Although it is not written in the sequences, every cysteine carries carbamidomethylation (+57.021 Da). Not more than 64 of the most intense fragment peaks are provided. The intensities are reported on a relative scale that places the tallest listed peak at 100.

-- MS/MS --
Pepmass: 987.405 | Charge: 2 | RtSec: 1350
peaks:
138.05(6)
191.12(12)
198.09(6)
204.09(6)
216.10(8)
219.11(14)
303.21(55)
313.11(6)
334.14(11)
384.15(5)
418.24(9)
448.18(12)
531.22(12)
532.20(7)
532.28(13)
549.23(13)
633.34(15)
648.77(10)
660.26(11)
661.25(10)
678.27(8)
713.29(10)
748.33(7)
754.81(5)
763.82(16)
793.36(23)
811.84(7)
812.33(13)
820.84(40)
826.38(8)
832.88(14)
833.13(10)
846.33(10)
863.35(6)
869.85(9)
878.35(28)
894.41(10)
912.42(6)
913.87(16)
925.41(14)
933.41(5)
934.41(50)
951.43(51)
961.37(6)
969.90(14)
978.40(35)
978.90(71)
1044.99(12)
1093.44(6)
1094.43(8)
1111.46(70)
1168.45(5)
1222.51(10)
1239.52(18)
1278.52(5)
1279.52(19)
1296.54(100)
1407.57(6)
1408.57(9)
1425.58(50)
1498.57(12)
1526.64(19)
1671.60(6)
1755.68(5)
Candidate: FAN[Deamidated]NTEGQCGTCTNDRK
P(correct): 0.99
Calculated mass: 1972.8003 Da
Share of listed intensity explained: 81%
Organism: Homo sapiens
Order not fixed by the main ion series: R16-K17
Peaks accounted for:
- 303.21: y2
- 418.24: y3
- 532.28: y4
- 633.34: y5
- 793.36: y6
- 894.41: y7
- 951.43: y8
- 1111.46: y9
- 1239.52: y10
- 1296.54: y11
- 648.77: y11++
- 1425.58: y12
- 713.29: y12++
- 1526.64: y13
- 763.82: y13++
- 820.84: y14++
- 878.35: y15++
- 913.87: y16++
- 219.11: b2
- 334.14: b3
- 448.18: b4
- 549.23: b5
- 678.27: b6
- 863.35: b8
- 1671.60: b15
- 933.41: y8-H2O
- 1093.44: y9-H2O
- 1094.43: y9-NH3
- 1278.52: y11-H2O
- 1279.52: y11-NH3
- 1407.57: y12-H2O
- 1408.57: y12-NH3
- 754.81: y13-H2O++
- 811.84: y14-H2O++
- 812.33: y14-NH3++
- 869.85: y15-NH3++
- 531.22: b5-H2O
- 532.20: b5-NH3
- 660.26: b6-H2O
- 846.33: b8-NH3
- 191.12: a2
- 978.40: parent-H2O++
- 978.90: parent-NH3++
- 198.09: int(NT-H2O)
- 216.10: int(NT)

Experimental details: Species sampled: Homo sapiens. Sample conditions: material: lung tissue; clinical group: lung adenocarcinoma tumor; method: nanoLC-MS/MS, Q Exactive Plus, data-dependent, label-free. The proteins had been digested by trypsin. Fragmentation: HCD.